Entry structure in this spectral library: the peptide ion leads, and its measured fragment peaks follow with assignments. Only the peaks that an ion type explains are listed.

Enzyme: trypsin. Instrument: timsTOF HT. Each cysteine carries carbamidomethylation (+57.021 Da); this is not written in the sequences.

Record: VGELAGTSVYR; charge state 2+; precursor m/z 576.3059
1052.544 / 14 <y10>
995.515 / 9 <y9>
866.471 / 34 <y8>
753.391 / 82 <y7>
735.378 / 6 <y7-18>
682.351 / 100 <y6>
625.330 / 16 <y5>
524.280 / 10 <y4>
509.277 / 6 <b6-18>
371.191 / 9 <internal GELA>
300.154 / 9 <internal GEL>
286.141 / 7 <b3>
Match probability: 99%